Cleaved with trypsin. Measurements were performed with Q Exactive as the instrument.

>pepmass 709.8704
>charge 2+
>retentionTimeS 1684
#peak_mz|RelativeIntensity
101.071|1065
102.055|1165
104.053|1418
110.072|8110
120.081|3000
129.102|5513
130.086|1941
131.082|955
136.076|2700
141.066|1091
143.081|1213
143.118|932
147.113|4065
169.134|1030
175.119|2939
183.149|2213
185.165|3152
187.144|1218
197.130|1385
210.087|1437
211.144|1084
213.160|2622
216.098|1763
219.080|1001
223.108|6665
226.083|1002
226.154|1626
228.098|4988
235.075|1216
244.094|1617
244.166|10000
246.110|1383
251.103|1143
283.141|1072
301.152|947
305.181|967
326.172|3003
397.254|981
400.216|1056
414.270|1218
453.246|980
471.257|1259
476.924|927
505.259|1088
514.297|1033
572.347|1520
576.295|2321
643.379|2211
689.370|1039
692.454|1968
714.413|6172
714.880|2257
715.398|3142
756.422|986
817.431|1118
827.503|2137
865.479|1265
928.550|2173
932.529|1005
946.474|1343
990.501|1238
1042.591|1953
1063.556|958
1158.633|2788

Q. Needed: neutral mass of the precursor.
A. Result 1417.726 Da; calc: (m/z − 1.00728) × 2.

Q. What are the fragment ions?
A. 147.11 is y1, 244.17 is y2, 414.27 is y4, 572.35 is y6, 643.38 is y7, 714.41 is y8, 827.50 is y9, 928.55 is y10, 1042.59 is y11, 246.11 is b3, 129.10 is y1-H2O, 130.09 is y1-NH3, 226.15 is y2-H2O, 141.07 is b2-H2O, 228.10 is b3-H2O, 131.08 is a2, 216.10 is internal SAG, 301.15 is internal AASA, 104.05 is imm(M)

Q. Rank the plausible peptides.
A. GTSMNTIAASAGLPK (secure, 99%)